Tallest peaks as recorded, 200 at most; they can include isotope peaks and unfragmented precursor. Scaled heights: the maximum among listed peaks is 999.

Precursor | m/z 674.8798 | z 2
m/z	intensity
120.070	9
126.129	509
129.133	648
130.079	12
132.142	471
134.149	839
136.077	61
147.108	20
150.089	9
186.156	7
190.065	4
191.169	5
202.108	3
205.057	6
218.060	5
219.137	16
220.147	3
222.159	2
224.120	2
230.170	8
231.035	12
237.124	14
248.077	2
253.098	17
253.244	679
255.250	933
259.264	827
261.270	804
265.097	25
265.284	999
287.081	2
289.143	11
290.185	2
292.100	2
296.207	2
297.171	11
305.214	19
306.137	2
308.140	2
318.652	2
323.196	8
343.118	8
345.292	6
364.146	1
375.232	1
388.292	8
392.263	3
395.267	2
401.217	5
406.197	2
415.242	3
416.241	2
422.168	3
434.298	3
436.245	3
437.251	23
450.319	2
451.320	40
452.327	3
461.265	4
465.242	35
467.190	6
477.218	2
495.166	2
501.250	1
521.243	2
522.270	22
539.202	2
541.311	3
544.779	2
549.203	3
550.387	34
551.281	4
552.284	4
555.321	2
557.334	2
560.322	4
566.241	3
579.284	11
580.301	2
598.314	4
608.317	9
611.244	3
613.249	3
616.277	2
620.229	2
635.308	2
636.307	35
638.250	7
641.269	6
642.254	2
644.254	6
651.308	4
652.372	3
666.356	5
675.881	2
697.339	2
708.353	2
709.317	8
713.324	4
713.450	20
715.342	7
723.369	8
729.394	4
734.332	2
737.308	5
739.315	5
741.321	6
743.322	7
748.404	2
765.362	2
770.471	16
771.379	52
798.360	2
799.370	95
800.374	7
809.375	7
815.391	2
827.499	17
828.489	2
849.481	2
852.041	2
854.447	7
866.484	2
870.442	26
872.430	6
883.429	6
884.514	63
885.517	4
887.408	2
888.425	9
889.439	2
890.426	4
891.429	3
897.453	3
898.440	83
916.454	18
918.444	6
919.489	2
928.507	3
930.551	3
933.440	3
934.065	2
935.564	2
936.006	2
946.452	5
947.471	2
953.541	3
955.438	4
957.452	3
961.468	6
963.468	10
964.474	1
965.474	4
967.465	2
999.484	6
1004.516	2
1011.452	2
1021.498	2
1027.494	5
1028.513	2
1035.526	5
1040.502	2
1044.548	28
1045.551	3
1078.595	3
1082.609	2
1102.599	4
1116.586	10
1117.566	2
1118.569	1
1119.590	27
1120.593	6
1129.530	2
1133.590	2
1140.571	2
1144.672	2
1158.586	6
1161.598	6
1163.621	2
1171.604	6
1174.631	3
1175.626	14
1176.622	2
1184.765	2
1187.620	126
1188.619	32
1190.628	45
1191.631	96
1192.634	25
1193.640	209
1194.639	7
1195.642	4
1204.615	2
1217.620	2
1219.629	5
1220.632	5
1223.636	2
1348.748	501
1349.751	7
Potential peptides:
* (+304.21)-C(+57.02)GGGYVK(+304.21) | 90%
Precursor error: -1.2 ppm; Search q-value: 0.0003; Precursor neutral mass: 1347.745 Da; Peptide ends: one end was not made by the enzyme; Residues whose order the peaks leave open: none
Fragment ions: y1 at 451.320, y2 at 550.387, y3 at 713.450, y4 at 770.471, y5 at 827.499, y6 at 884.514, b1 at 465.242, b2 at 522.270, b3 at 579.284, b4 at 636.307, b5 at 799.370, b6 at 898.440, a1 at 437.251, a4 at 608.317, a5 at 771.379, a6 at 870.442, parent at 1348.748, immonium Y at 136.077, tag ion at 305.214, tag reporter at 126.129, tag reporter at 129.133, tag reporter at 132.142, tag reporter at 134.149, y1 13C at 452.327, b5 13C at 800.374, y6 13C at 885.517, parent 13C at 1349.751

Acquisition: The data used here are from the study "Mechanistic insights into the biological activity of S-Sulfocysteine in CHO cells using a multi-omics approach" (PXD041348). Sample from Cricetulus griseus. The sample: run type: fraction series; strain: CHO-K1 GS; material: cells; extract: tryptic peptides, high pH reversed-phase fraction; fraction: fraction 3. Enzyme: trypsin. The mass spectrometer was timsTOF Pro.